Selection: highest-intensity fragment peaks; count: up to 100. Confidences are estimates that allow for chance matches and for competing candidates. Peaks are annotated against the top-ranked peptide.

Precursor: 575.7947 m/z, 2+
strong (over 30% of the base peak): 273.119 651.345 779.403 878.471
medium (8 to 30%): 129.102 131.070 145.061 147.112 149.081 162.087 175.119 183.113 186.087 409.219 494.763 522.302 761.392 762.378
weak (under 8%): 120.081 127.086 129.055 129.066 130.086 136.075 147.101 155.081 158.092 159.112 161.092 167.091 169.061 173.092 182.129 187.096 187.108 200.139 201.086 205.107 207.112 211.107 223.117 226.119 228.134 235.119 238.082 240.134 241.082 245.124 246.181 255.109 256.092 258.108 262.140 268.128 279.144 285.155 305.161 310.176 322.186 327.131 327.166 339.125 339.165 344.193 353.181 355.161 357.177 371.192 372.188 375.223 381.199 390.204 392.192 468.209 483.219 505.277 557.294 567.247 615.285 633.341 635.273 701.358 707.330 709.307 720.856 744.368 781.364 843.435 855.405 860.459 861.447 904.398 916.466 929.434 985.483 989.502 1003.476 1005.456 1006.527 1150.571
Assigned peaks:
175.119  y1 +R
322.186  y2 +F
409.219  y3 +S
522.302  y4 +L
651.345  y5 +E
779.403  y6 +Q
390.204  y6 2+
878.471  y7 +V
1006.527  y8 +Q
145.061  b2 +SG
273.119  b3 +Q
372.188  b4 +V
158.092  y1-NH3
305.161  y2-NH3
392.192  y3-NH3
505.277  y4-NH3
761.392  y6-H2O
762.378  y6-NH3
381.199  y6-H2O 2+
860.459  y7-H2O
861.447  y7-NH3
989.502  y8-NH3
494.763  y8-H2O 2+
255.109  b3-H2O
256.092  b3-NH3
355.161  b4-NH3
483.219  b5-NH3
245.124  a3
344.193  a4
186.087  GQ internal
200.139  QV-CO internal
228.134  QV internal
258.108  QE internal
285.155  GQV internal
339.165  VQE-H2O internal
353.181  QEL-H2O internal
357.177  VQE internal
371.192  QEL internal
120.081  imm. F
Call: SGQVQELSFR 0.99
Modifications: none; Formula: C49H79N15O17; Monoisotopic mass: 1149.5778 Da; Mass error: -2.6 ppm; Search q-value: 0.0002; Protein match: Uncharacterized protein (AXG93_399s1250, A0A176WL04); Observed mass: 1149.575 Da; Stretches of unproven order: S1-G2

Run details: Species of origin: Marchantia polymorpha. enzyme=trypsin. Spectra were acquired by HCD fragmentation; the instrument was Orbitrap Exploris 480.